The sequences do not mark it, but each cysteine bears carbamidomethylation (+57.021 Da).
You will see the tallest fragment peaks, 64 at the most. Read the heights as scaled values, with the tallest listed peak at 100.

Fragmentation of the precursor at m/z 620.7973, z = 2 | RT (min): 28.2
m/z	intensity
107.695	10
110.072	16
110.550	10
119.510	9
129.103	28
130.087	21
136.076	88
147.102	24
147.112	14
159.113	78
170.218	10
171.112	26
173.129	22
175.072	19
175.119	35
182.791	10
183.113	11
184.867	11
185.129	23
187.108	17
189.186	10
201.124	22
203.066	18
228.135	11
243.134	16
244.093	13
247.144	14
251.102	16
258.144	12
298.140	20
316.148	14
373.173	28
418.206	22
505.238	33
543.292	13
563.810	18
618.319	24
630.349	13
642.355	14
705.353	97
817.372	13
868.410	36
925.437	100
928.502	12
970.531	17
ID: DSLGYSLSGGER
ID confidence: probable
Alternative assignments: -
Formula: C51H81N15O21 | Calculated mass: 1239.5731 Da | Precursor mass error: +5.6 ppm | Matched intensity: 60% | Bond coverage: 8 of 11 | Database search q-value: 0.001 | Order not shown by the fragments: D1-S2, G9-E11
What each peak is:
  175.119 y1
  418.206 y4
  505.238 y5
  618.319 y6
  705.353 y7
  868.410 y8
  925.437 y9
  203.066 b2
  316.148 b3
  373.173 b4
  298.140 b3-H2O
  175.072 a2
  171.112 internal LG
  173.129 internal SL-CO
  183.113 internal SL-H2O
  201.124 internal SL
  244.093 internal GGE
  251.102 internal YS
  258.144 internal SLG
  136.076 imm Y

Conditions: The digesting enzyme was trypsin. Measured on Q Exactive HF (HCD).